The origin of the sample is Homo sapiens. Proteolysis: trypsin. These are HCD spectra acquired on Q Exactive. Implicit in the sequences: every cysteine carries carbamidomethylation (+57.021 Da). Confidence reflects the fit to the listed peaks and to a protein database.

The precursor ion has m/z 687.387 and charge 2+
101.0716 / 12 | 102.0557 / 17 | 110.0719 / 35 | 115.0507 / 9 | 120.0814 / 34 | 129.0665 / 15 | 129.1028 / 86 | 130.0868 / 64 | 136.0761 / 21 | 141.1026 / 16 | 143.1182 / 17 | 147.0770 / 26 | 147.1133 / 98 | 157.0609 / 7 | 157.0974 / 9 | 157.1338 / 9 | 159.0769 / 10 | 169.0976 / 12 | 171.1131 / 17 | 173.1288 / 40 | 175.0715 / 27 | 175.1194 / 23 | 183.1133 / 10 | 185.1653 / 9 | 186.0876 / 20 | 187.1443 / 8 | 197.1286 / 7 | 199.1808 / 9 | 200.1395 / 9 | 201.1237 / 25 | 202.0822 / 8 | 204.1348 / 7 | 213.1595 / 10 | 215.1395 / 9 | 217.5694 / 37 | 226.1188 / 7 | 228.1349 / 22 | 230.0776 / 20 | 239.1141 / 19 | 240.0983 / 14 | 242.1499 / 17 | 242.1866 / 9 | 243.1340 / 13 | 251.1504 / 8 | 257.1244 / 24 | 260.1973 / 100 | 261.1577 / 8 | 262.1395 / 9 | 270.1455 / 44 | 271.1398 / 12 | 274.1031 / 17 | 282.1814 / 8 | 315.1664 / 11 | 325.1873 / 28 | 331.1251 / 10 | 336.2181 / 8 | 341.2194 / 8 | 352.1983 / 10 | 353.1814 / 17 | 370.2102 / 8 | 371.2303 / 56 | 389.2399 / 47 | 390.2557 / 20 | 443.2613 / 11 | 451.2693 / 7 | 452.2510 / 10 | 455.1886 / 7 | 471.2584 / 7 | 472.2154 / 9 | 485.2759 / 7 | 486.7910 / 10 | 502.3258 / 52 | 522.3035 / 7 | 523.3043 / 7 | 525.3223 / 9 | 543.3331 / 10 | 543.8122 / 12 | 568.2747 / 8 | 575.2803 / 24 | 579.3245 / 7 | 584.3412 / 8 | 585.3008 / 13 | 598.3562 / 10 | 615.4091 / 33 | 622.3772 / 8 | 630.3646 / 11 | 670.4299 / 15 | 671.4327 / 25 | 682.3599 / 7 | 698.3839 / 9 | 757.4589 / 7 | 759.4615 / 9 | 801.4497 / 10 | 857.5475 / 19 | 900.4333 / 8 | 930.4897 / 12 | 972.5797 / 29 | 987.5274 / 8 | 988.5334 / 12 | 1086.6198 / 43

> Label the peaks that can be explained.
147.1133 y1; 260.1973 y2; 389.2399 y3; 502.3258 y4; 615.4091 y5; 857.5475 y6; 972.5797 y7; 486.7910 y7^2+; 1086.6198 y8; 543.8122 y8^2+; 175.0715 b2; 129.1028 y1-H2O; 130.0868 y1-NH3; 242.1866 y2-H2O; 371.2303 y3-H2O; 157.0609 b2-H2O; 270.1455 b3-H2O; 147.0770 a2; 315.1664 int SIN; 471.2584 int DK(+114.04)I; 472.2154 int NDK(+114.04); 584.3412 int DK(+114.04)II; 585.3008 int INDK(+114.04); 598.3562 int K(+114.04)IIE; 102.0557 immonium E

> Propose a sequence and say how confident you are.
SSINDK(+114.04)IIELK
Probability correct: 99%
Runners-up: -

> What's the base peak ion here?
The peak at m/z 260.1973 is y2: the last 2 residues (LK), charge 1+.